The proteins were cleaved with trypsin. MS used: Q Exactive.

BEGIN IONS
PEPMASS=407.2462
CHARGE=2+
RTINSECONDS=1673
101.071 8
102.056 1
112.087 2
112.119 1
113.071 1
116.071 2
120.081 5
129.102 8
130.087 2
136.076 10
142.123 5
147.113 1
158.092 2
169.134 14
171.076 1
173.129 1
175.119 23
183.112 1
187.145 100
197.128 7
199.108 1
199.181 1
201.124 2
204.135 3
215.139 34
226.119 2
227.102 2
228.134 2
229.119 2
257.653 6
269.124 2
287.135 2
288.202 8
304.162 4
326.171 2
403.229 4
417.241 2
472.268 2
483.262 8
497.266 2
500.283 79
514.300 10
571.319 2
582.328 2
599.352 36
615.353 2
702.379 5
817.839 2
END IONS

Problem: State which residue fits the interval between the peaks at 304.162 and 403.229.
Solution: The residue mass of valine (V) is 99.068, which matches the gap of 99.067.

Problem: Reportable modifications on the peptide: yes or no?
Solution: Negative.

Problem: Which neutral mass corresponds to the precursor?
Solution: A neutral mass of 812.478 Da follows from (m/z − 1.00728) × 2.

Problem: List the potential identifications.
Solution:
1) TIVPVER, firm, 99%

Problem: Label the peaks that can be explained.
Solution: 187.15 (a2), 500.28 (y4), 599.35 (y5), 215.14 (b2), 175.12 (y1), 483.26 (y4-17), 197.13 (b2-18), 403.23 (y3), 304.16 (y2), 287.14 (y2-17), 326.17 (internal-PVE), 582.33 (y5-17), 112.09 (imm R-17), 158.09 (y1-17), 229.12 (internal-VE), 201.12 (internal-VE-28), 102.06 (imm E)

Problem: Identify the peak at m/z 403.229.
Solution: What appears at m/z 403.229 is y3, namely the last 3 residues (VER), charge 1+.

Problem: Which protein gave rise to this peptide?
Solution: Valine--tRNA ligase (valS, S5ZS75, Treponema pedis), residues 607 to 613.

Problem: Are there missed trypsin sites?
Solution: There are none.